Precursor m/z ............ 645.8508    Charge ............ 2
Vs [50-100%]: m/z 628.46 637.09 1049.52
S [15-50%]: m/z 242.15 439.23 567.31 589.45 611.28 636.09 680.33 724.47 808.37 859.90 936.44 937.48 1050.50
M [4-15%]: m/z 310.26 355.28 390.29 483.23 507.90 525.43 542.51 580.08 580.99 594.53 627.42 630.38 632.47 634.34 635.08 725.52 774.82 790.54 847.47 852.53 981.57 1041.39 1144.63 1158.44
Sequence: IQLQQLQEYK [90%]
Mods: none; Chemical formula: C58H95N15O18; Error: -8.4 ppm; Matched intensity: 61%; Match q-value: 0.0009; Observed mass: 1289.687 Da; Order not shown by the fragments: none
Marked peaks: 1049.52 -> y8+, 637.09 -> precursor-H2O++, 1050.50 -> y8+ M+1, 936.44 -> y7+, 242.15 -> b2+, 808.37 -> y6+, 567.31 -> y4+, 589.45 -> y9++, 680.33 -> y5+, 611.28 -> b5+, 724.47 -> b6+, 439.23 -> y3+, 937.48 -> y7+ M+1, 981.57 -> b8+, 852.53 -> b7+, 310.26 -> y2+, 525.43 -> y8++, 1144.63 -> b9+, 355.28 -> b3+, 483.23 -> b4+

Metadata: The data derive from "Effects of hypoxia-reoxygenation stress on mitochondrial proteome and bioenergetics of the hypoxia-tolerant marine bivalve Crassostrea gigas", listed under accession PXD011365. The sample comes from Magallana gigas. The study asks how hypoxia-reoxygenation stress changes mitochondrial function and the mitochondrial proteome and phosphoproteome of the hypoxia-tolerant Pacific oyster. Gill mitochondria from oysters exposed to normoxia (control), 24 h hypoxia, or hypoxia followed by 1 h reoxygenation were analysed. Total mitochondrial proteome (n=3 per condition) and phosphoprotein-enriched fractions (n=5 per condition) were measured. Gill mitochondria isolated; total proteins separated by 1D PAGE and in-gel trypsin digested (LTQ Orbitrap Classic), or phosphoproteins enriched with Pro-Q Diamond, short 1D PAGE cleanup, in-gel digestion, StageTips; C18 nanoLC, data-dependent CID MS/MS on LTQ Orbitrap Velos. Conditions of this sample: material: gill mitochondria; extract: phosphoprotein-enriched mitochondrial proteins. Proteins were digested with trypsin. Expect fragment mass errors of up to 0.5 m/z.